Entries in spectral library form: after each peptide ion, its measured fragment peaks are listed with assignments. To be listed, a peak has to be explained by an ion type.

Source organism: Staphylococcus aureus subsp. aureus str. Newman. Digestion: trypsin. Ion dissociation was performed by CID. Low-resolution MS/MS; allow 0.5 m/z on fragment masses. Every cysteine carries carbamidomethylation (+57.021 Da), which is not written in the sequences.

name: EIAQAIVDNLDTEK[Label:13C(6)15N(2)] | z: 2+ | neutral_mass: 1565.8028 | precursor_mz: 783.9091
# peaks
385.2 : 6 y3
424.3 : 10 b4-H2O
495.2 : 29 b5-H2O
500.3 : 13 y4
513.3 : 13 b5
598.4 : 7 a6
608.4 : 16 b6-H2O
613.4 : 5 y5
618.4 : 9 y11-H2O++
626.3 : 16 b6
662.8 : 13 y12++
707.4 : 7 b7-H2O
725.5 : 14 b7
840.4 : 6 b8
842.5 : 57 y7
923.6 : 5 y8-H2O
941.5 : 100 y8
1036.5 : 3 y9-H2O
1049.7 : 5 b10-H2O
1054.6 : 63 y9
1067.7 : 11 b10
1125.6 : 42 y10
1126.7 : 7 y10 iso1
1182.6 : 6 b11
1253.7 : 11 y11
1283.7 : 3 b12
1324.8 : 9 y12
Reliability: near certain

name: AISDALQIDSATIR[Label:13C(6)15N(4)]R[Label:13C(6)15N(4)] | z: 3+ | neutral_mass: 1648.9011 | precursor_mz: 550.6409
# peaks
540.6 : 3 y9++
596.9 : 5 y10++
632.3 : 5 y11++
690.0 : 3 y12++
733.4 : 100 y13++ or b14++
Reliability: near certain

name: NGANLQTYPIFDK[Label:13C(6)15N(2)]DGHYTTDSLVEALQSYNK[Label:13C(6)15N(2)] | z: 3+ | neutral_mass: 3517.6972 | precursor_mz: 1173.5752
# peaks
647.5 : 11 y5
831.6 : 9 y7
845.6 : 10 b8-NH3
943.6 : 8 y8-NH3
960.7 : 9 y8
967.7 : 12 y17++
1013.8 : 9 b18-H2O++
1059.8 : 31 y9
1093.2 : 19 y19++ or y28+++
1130.6 : 12 b20++
1151.0 : 20 y20++
1259.8 : 13 y11
1260.7 : 10 y11 iso1
1329.1 : 61 y23++
1345.0 : 17 b24++
1380.5 : 10 b25++
1411.1 : 89 y24++
1461.5 : 100 y25++
1475.8 : 14 y13
1500.8 : 14 b27++
1525.6 : 13 y26++
1577.0 : 11 y14
1639.2 : 19 y28++
1740.1 : 15 y15
Reliability: near certain